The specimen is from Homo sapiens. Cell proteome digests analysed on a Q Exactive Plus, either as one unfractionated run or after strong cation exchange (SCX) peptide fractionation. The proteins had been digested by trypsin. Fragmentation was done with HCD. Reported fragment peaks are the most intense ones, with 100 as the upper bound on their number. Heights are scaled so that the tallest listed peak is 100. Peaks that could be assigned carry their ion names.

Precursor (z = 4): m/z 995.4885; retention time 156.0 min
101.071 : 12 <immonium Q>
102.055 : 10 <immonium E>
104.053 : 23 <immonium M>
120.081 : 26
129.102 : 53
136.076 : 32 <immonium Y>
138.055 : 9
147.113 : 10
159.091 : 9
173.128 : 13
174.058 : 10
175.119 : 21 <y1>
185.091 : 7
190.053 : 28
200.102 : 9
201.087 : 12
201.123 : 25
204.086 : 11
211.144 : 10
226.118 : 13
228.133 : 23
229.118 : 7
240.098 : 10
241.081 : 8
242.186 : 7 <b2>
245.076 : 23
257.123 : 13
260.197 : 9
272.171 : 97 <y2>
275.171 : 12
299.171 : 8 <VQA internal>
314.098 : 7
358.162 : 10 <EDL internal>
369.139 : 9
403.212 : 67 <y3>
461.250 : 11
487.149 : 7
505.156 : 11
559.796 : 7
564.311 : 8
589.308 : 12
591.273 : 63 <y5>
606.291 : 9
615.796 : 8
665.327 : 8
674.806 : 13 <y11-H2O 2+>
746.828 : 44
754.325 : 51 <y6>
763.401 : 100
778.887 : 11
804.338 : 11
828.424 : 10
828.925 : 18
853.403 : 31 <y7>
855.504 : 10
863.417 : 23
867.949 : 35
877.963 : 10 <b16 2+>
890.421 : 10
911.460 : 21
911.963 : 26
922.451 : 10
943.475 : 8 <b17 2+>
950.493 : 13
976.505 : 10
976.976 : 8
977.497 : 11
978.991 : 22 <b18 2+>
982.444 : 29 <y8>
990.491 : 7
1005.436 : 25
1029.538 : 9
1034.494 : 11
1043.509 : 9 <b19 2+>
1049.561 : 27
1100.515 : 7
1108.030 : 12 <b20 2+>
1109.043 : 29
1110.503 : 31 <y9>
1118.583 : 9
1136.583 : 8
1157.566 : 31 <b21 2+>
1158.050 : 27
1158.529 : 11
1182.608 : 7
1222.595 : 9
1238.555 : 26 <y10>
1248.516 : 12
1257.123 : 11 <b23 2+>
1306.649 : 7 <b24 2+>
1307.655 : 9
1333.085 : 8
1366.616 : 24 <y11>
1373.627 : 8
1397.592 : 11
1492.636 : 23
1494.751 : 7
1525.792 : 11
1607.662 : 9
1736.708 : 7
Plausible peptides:
1) LKDINKVAEDLESEGLMAEEVQAVQQQEVYGMMPR selected as M+1, 0.90
Modifications: none | Calculated mass: 3976.9220 Da | Intensity explained: 37% | Backbone bonds with an ion: 18 of 34 | Protein match: Spectrin alpha chain, non-erythrocytic 1 (SPTAN1, Q13813) | Location: 1147-1181 | Observed mass: 3977.925 Da (M+1 peak)